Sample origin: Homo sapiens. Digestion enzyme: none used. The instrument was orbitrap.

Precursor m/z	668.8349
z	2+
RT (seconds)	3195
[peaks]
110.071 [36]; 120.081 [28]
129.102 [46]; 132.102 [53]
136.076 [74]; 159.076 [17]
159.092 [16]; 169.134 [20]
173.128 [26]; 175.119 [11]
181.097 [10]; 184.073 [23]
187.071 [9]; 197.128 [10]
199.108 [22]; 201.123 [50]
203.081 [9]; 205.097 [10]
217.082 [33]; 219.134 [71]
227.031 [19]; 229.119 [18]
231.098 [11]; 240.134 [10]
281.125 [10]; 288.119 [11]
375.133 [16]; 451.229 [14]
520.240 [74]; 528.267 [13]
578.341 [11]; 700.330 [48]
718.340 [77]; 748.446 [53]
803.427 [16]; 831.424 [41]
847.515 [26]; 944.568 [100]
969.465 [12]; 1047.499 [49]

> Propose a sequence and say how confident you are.
KEFDPTITDASL
Confidence in the match: 99%
Runners-up: none in contention

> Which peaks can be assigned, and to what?
y1 +L 132.102 | y2 +S 219.134 | b4 520.240 | b6 +PT 718.340 | b7 +I 831.424 | b9 +TD 1047.499 | y2-H2O 201.123 | b2-H2O 240.134 | b6-H2O 700.330 | a7 803.427 | internal-AS 159.076 | internal-PT-H2O 181.097 | internal-DA 187.071 | internal-PT 199.108 | internal-TD 217.082 | internal-TDA 288.119 | internal-PTITD 528.267 | Imm-F 120.081
Likely also present: EVYPVGIFQKR, 2+, precursor 668.37. Ions: y1 175.119 | b2 229.119 | y4 578.341 | y6 748.446 | y7 847.515 | y8 944.568